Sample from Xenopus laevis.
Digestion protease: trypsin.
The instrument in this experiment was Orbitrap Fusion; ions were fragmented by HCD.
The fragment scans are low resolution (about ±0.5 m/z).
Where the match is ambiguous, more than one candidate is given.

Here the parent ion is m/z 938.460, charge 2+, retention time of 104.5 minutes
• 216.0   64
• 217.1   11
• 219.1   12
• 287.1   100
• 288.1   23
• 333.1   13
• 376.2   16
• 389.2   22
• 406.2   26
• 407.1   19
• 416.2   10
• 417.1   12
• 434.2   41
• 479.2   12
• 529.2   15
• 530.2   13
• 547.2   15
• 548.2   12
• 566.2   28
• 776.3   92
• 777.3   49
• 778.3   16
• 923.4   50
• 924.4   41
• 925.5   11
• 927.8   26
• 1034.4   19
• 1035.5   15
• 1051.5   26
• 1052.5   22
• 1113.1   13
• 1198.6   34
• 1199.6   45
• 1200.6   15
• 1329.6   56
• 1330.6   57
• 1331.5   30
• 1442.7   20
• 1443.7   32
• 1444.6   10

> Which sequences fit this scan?
TNAFIMFQFPLSCGATK
Match probability: 99%

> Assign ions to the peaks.
m/z 216.0: b2
m/z 287.1: b3
m/z 376.2: y4
m/z 389.2: y8++
m/z 406.2: a4
m/z 416.2: b4-H2O
m/z 417.1: b4-NH3
m/z 434.2: b4
m/z 479.2: y5
m/z 529.2: b5-H2O
m/z 547.2: b5
m/z 566.2: y6
m/z 776.3: y8
m/z 777.3: y8 13C
m/z 923.4: y9
m/z 1034.4: y10-NH3
m/z 1035.5: y10-NH3 13C
m/z 1051.5: y10
m/z 1198.6: y11
m/z 1329.6: y12
m/z 1330.6: y12 13C
m/z 1442.7: y13

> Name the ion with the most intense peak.
Peak at m/z 287.1, assigned b3: the first 3 residues (TNA), charge 1+.